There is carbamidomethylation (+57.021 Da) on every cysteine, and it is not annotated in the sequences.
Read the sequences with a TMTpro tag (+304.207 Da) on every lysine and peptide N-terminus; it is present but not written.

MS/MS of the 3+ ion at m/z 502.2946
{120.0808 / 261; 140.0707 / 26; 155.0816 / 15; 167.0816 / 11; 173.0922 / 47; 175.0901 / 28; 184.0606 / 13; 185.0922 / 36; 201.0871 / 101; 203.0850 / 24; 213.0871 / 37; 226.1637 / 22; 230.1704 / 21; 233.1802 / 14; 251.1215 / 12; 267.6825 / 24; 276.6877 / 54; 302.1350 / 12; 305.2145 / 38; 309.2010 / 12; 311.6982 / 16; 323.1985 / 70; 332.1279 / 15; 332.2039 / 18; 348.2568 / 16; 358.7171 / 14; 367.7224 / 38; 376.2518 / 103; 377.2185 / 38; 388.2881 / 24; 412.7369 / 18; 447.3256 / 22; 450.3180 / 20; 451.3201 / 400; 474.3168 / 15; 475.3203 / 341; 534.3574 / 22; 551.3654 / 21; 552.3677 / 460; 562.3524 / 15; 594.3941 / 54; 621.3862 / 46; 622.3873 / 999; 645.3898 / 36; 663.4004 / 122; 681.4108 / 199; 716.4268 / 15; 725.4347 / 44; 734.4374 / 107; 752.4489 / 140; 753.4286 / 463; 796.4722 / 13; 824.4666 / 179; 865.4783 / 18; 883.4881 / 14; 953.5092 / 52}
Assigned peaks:
y1: 451.32
y1++: 226.16
y2: 552.37
y2++: 276.69
y3: 681.41
y4: 752.45
y5: 883.49
b1: 376.25
b2: 475.32
b3: 622.39
b4: 753.43
b5: 824.47
b6: 953.51
y2-H2O: 534.36
y2-H2O++: 267.68
y3-H2O: 663.40
y3-H2O++: 332.20
y4-H2O: 734.44
y4-H2O++: 367.72
y5-H2O: 865.48
a1: 348.26
a2: 447.33
a3: 594.39
a4: 725.43
a5: 796.47
int AE-CO: 173.09
int MA-CO: 175.09
int AE: 201.09
int MA: 203.09
int AET: 302.14
int MAE: 332.13
F immonium: 120.08
tag ion: 305.21
First choice: AVFMAETK (prob. 99%)
PTMs: only the fixed ones; Formula: C56[13C]14H115N11[15N]4O18S; Theoretical neutral mass: 1503.8616 Da; Mass error: +0.2 ppm; Intensity explained: 89%; Bonds covered: 7 of 7; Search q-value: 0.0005; Source protein: Argininosuccinate lyase (Asl, Q91YI0); Residues: 394-401; Protein's organism: Mus musculus; Neutral mass: 1503.862 Da

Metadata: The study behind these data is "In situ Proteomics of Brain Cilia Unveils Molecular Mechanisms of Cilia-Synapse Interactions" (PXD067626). Taxon: Mus musculus. Experimental condition: extract: streptavidin-enriched biotinylated proteins; fraction: fraction 8. Proteolytic enzyme: trypsin. Dissociation method: HCD.